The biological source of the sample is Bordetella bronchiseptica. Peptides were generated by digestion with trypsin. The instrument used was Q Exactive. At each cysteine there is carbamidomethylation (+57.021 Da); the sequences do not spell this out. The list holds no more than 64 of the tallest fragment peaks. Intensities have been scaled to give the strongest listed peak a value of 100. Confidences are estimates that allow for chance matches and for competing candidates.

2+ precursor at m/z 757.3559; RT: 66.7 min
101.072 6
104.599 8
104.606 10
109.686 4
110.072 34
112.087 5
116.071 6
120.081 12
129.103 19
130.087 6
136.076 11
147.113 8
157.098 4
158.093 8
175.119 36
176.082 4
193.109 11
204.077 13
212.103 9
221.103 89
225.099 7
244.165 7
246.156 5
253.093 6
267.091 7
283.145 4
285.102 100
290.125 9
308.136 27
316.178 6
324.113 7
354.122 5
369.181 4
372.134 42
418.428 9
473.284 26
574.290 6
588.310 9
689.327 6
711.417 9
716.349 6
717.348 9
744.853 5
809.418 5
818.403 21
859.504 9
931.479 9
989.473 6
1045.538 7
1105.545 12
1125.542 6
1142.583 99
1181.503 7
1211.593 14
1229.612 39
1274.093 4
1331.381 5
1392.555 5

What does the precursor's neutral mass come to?
From (m/z − 1.00728) × 2 we get 1512.697 Da.

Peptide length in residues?
The peptide is 13 residues long.

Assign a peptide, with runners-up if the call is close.
M[+15.9949]HSPNLTEDNIAR
Confidence: 99%

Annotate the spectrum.
y1 at 175.119, y2 at 246.156, y4 at 473.284, y5 at 588.310, y6 at 717.348, y7 at 818.403, y8 at 931.479, y9 at 1045.538, y10 at 1142.583, y11 at 1229.612, b2 at 285.102, b3 at 372.134, y1-NH3 at 158.093, y10-NH3 at 1125.542, y11-H2O at 1211.593, b2-CH4SO at 221.103, b2-H2O at 267.091, b3-CH4SO at 308.136, b3-H2O at 354.122, PN internal at 212.103, HS internal at 225.099, H immonium at 110.072, R-NH3 immonium at 112.087

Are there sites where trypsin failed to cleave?
Zero missed sites.

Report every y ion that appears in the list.
y1, y2, y4, y5, y6, y7, y8, y9, y10 and y11.